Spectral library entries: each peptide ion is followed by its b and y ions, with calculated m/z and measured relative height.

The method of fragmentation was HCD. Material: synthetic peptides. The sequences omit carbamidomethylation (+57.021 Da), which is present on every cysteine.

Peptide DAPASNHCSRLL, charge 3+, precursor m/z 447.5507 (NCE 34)
132.102 = 580 y1+
187.071 = 291 b2+
245.186 = 58 y2+
393.208 = 462 y6++
450.229 = 187 y7++
488.319 = 377 y4+
493.745 = 490 y8++
529.264 = 1000 y9++
577.790 = 707 y10++
648.350 = 638 y5+
785.409 = 424 y6+
986.484 = 217 y8+

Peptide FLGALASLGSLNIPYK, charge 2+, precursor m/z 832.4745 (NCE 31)
147.113 = 61 y1+
261.160 = 198 b2+
310.176 = 80 y2+
318.181 = 412 b3+
389.218 = 439 b4+
407.229 = 1000 y3+
502.302 = 126 b5+
502.792 = 5 y9++
520.313 = 102 y4+
573.340 = 71 b6+
634.356 = 85 y5+
660.372 = 50 b7+
747.440 = 54 y6+
773.456 = 20 b8+
830.477 = 12 b9+
834.472 = 104 y7+
891.493 = 516 y8+
1004.578 = 179 y9+
1091.609 = 429 y10+
1144.636 = 45 b12+
1162.647 = 464 y11+
1257.720 = 40 b13+
1275.731 = 201 y12+
1346.768 = 25 y13+
1403.789 = 151 y14+

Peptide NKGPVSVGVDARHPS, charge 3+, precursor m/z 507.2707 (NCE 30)
106.050 = 12 y1+
203.103 = 574 y2+
243.145 = 194 b2+
284.154 = 232 y5++
292.164 = 12 b6++
300.167 = 100 b3+
340.162 = 30 y3+
341.667 = 39 y6++
370.208 = 24 b8++
391.201 = 32 y7++
397.219 = 9 b4+
419.712 = 123 y8++
469.246 = 214 y9++
496.263 = 102 y4+
512.762 = 136 y10++
562.296 = 32 y11++
567.300 = 188 y5+
583.320 = 120 b6+
590.825 = 40 b12++
610.823 = 340 y12++
639.333 = 1000 y13++
659.355 = 243 b13++
682.327 = 282 y6+
703.381 = 33 y14++
739.410 = 76 b8+
781.395 = 76 y7+
838.417 = 367 y8+
937.485 = 69 y9+
953.505 = 30 b10+
1024.517 = 105 y10+
1123.585 = 20 y11+

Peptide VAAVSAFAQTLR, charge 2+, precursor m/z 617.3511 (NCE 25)
171.113 = 294 b2+
175.119 = 35 y1+
242.150 = 566 b3+
288.203 = 29 y2+
341.218 = 168 b4+
368.211 = 12 y6++
389.251 = 61 y3+
403.730 = 4 y7++
428.250 = 46 b5+
447.246 = 30 y8++
496.780 = 32 y9++
499.287 = 64 b6+
517.309 = 97 y4+
532.298 = 41 y10++
567.817 = 16 y11++
588.346 = 209 y5+
646.356 = 22 b7+
717.393 = 15 b8+
735.415 = 383 y6+
806.452 = 285 y7+
845.452 = 12 b9+
893.484 = 1000 y8+
946.499 = 5 b10+
992.552 = 193 y9+
1063.589 = 188 y10+
1134.627 = 38 y11+

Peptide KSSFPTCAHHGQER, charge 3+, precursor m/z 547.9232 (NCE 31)
175.119 = 96 y1+
313.654 = 200 y5++
382.183 = 64 y6++
489.242 = 372 y4+
547.287 = 414 b5+
596.767 = 1000 y10++
626.300 = 391 y5+
670.302 = 235 y11++
713.818 = 428 y12++
757.334 = 720 y13++
763.359 = 93 y6+
834.397 = 83 y7+
1016.462 = 60 b9+

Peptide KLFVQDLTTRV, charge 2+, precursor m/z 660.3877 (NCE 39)
118.086 = 13 y1+
242.186 = 179 b2+
274.187 = 60 y2+
389.255 = 138 b3+
416.730 = 8 y7++
473.274 = 13 b8++
476.283 = 170 y4+
488.323 = 65 b4+
589.367 = 790 y5+
601.848 = 10 b10++
616.382 = 21 b5+
704.394 = 389 y6+
731.409 = 27 b6+
832.452 = 928 y7+
931.521 = 634 y8+
1078.589 = 1000 y9+
1191.673 = 400 y10+

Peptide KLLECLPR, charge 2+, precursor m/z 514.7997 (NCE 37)
175.119 = 52 y1+
242.186 = 50 b2+
272.172 = 122 y2+
355.270 = 27 b3+
385.256 = 44 y3+
484.313 = 7 b4+
545.286 = 271 y4+
644.344 = 8 b5+
674.329 = 350 y5+
757.428 = 8 b6+
787.413 = 1000 y6+
900.497 = 596 y7+

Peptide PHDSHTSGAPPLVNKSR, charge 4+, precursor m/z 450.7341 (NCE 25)
175.119 = 86 y1+
235.119 = 156 b2+
252.648 = 73 y4++
262.151 = 105 y2+
287.622 = 165 b5++
302.182 = 103 y5++
329.814 = 104 b10+++
338.146 = 215 b6++
350.146 = 68 b3+
381.662 = 54 b7++
390.246 = 90 y3+
409.567 = 120 y12+++
437.178 = 95 b4+
445.691 = 1000 b9++
455.777 = 871 y8++
484.264 = 135 y14+++
494.218 = 495 b10++
504.289 = 707 y4+
519.806 = 220 y10++
522.606 = 350 y15+++
542.744 = 193 b11++
563.322 = 463 y11++
568.292 = 530 y16+++
599.286 = 318 b12++
603.357 = 406 y5+
613.846 = 130 y12++
813.494 = 108 y7+
890.375 = 104 b9+
910.547 = 91 y8+

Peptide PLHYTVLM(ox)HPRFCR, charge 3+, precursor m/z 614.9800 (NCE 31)
175.119 = 113 y1+
211.144 = 139 b2+
348.203 = 189 b3+
436.719 = 48 y6++
511.266 = 46 b4+
566.779 = 76 y8++
616.313 = 105 y9++
666.837 = 721 y10++
748.368 = 1000 y11++
816.898 = 294 y12++
873.440 = 71 y13++

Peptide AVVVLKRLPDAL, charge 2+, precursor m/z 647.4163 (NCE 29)
132.102 = 73 y1+
171.113 = 490 b2+
203.139 = 39 y2+
270.181 = 733 b3+
369.250 = 344 b4+
406.753 = 29 y7++
415.219 = 269 y4+
463.295 = 150 y8++
482.334 = 87 b5+
512.829 = 512 y9++
528.303 = 108 y5+
546.350 = 451 b10++
562.364 = 1000 y10++
581.869 = 70 b11++
611.898 = 112 y11++
684.404 = 265 y6+
766.530 = 106 b7+
812.499 = 575 y7+
879.614 = 246 b8+
925.583 = 729 y8+
1024.651 = 525 y9+
1123.720 = 283 y10+

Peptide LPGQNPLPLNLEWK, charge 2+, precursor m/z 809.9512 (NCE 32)
147.113 = 347 y1+
211.144 = 175 b2+
333.192 = 814 y2+
396.224 = 144 b4+
450.253 = 28 y7++
462.235 = 198 y3+
510.267 = 364 b5+
555.321 = 31 y9++
575.319 = 153 y4+
607.320 = 304 b6+
689.362 = 147 y5+
720.404 = 464 b7+
753.409 = 365 y13++
802.446 = 86 y6+
899.499 = 1000 y7+
930.541 = 121 b9+
1012.583 = 103 y8+
1044.584 = 195 b10+
1109.635 = 688 y9+
1157.668 = 44 b11+
1286.710 = 190 b12+
1408.758 = 48 y12+

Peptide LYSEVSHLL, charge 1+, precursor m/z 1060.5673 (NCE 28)
382.245 = 348 y3+
469.277 = 329 y4+
493.229 = 83 b4+
568.345 = 107 y5+
592.298 = 50 b5+
679.330 = 79 b6+
697.388 = 29 y6+
784.420 = 129 y7+
816.389 = 560 b7+
929.473 = 1000 b8+
947.483 = 87 y8+

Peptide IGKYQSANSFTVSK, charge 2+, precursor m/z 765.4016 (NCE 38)
147.113 = 395 y1+
171.113 = 99 b2+
234.145 = 1000 y2+
299.208 = 182 b3+
333.213 = 308 y3+
434.261 = 395 y4+
462.271 = 587 b4+
475.241 = 36 b9++
581.329 = 133 y5+
590.330 = 52 b5+
668.361 = 147 y6+
677.362 = 23 b6+
680.349 = 18 y12++
708.859 = 27 y13++
748.399 = 52 b7+
782.404 = 126 y7+
853.441 = 129 y8+
862.442 = 36 b8+
940.473 = 277 y9+
949.474 = 30 b9+
1068.532 = 113 y10+
1096.542 = 14 b10+
1197.590 = 23 b11+
1231.595 = 147 y11+

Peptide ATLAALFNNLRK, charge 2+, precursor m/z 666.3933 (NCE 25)
147.113 = 103 y1+
173.092 = 123 b2+
286.176 = 297 b3+
303.214 = 98 y2+
357.213 = 408 b4+
416.298 = 54 y3+
428.250 = 358 b5+
452.772 = 64 y7++
488.290 = 189 y8++
523.809 = 486 y9++
530.341 = 108 y4+
541.334 = 190 b6+
580.351 = 668 y10++
593.341 = 52 b11++
630.875 = 173 y11++
644.384 = 466 y5+
688.403 = 56 b7+
791.452 = 1000 y6+
904.536 = 680 y7+
916.489 = 15 b9+
975.573 = 667 y8+
1029.573 = 57 b10+
1046.611 = 351 y9+
1159.695 = 100 y10+
1185.674 = 68 b11+